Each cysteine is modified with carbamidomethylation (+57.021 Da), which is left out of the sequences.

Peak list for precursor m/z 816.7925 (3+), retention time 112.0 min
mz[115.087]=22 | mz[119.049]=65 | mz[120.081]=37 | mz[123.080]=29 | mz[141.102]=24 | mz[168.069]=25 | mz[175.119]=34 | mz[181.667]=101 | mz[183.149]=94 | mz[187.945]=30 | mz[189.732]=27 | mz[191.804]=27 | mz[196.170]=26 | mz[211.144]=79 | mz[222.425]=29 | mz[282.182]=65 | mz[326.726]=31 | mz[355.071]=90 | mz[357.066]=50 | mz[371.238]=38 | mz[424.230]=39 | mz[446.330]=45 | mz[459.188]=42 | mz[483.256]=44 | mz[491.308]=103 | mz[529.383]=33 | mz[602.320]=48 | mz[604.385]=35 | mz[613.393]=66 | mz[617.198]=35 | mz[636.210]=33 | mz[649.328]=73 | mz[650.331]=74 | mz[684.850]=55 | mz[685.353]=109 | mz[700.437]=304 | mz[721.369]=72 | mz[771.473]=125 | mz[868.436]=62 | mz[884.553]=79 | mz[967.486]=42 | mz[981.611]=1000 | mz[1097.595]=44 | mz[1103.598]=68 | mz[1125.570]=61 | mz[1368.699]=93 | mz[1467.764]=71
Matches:
  SGVGSLFAGAHIAEAVPLAPLTTLR: probable, 90%
Modified residues: none
Formula: C111H182N30O32
Theoretical neutral mass: 2447.3536 Da
Precursor mass error: +0.8 ppm
Intensity explained: 61%
Protein: UDP-N-acetylenolpyruvoylglucosamine reductase (murB, P9WJL9)
Residues: 4-28
Taxon: Mycobacterium tuberculosis
Observed mass: 2447.356 Da
Order taken from the database: S1-E14, P20-L24
Peak identities:
175.119,y1
700.437,y6
771.473,y7
884.553,y8
981.611,y9
491.308,y9++
649.328,b14++
1368.699,b15
684.850,b15++
1467.764,b16
371.238,y3-H2O
483.256,b6-H2O
183.149,int(PL-CO)
211.144,int(PL)
282.182,int(PLA)
120.081,Imm-F

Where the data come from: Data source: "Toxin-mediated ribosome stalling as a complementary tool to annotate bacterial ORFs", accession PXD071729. The sample material stems from Mycobacterium tuberculosis H37Rv. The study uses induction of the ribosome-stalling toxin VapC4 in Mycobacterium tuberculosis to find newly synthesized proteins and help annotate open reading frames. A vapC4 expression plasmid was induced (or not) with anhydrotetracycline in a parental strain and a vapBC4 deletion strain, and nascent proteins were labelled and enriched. The sample was digested using trypsin. Acquired on Orbitrap Eclipse.